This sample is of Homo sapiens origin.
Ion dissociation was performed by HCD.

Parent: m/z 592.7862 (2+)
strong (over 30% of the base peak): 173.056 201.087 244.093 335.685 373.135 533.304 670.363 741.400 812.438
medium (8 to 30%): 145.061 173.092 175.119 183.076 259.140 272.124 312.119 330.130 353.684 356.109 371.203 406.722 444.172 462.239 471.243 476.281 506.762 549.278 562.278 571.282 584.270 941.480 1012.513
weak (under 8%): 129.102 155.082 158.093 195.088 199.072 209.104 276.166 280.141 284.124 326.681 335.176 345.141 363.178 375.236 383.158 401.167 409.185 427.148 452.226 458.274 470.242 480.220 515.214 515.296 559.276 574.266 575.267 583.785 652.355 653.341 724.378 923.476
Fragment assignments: 175.119 y1 +R; 276.166 y2 +T; 375.236 y3 +V; 476.281 y4 +T; 533.304 y5 +G; 670.363 y6 +H; 335.685 y6(2+); 741.400 y7 +A; 371.203 y7(2+); 812.438 y8 +A; 406.722 y8(2+); 941.480 y9 +E; 471.243 y9(2+); 1012.513 y10 +A; 506.762 y10(2+); 173.056 b1 +[+43.0058]-E; 244.093 b2 +A; 373.135 b3 +E; 444.172 b4 +A; 515.214 b5 +A; 158.093 y1-NH3; 259.140 y2-NH3; 458.274 y4-H2O; 515.296 y5-H2O; 652.355 y6-H2O; 653.341 y6-NH3; 326.681 y6-H2O(2+); 724.378 y7-NH3; 923.476 y9-H2O; 462.239 y9-H2O(2+); 145.061 a1; 345.141 a3; 583.785 p-H2O(2+); 584.270 p-NH3(2+); 173.092 internal AE-CO; 183.076 internal AE-H2O; 195.088 internal HG; 201.087 internal AE; 209.104 internal AH; 272.124 internal AEA; 280.141 internal AAH; 409.185 internal EAAH
Leading candidate: [+43.0058]-EAEAAHGTVTR [0.99]
PTMs: carbamylation on the N-terminus
Calculated mass: 1183.5582 Da
Explained intensity: 86%
Observed mass: 1183.558 Da